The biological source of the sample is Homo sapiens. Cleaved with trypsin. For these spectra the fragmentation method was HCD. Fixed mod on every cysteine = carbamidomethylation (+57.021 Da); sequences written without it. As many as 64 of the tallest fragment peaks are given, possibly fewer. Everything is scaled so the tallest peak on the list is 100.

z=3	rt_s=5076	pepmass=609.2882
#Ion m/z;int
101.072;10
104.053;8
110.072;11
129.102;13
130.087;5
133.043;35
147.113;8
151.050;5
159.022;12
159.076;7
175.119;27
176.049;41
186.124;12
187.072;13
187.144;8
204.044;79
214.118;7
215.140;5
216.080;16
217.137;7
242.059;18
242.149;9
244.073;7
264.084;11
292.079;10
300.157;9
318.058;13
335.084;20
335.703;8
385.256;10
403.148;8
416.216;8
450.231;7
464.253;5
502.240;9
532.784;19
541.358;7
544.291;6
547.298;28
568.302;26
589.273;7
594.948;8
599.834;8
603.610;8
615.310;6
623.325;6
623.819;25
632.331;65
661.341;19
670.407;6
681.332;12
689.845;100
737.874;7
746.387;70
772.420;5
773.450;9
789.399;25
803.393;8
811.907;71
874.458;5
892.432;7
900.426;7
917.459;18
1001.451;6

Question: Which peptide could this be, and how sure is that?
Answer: [+43.0058]-CMIDQAHQEERPIR
How sure: 99%

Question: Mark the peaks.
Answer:
y(1): 175.119
y(3): 385.256
y(4): 541.358
y(5)²⁺: 335.703
y(7)²⁺: 464.253
y(8)²⁺: 532.784
y(9)²⁺: 568.302
y(10)²⁺: 632.331
y(11)²⁺: 689.845
y(12)²⁺: 746.387
y(13)²⁺: 811.907
b(1): 204.044
b(2): 335.084
y(10)-H2O²⁺: 623.325
y(10)-NH3²⁺: 623.819
y(11)-NH3²⁺: 681.332
y(12)-NH3²⁺: 737.874
y(13)-NH3²⁺: 803.393
a(1): 176.049
precursor-NH3³⁺: 603.610
Q immonium: 101.072
M immonium: 104.053
H immonium: 110.072
C(cam) immonium: 133.043

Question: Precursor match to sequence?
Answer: Computed m/z 609.2859, giving +3.7 ppm error.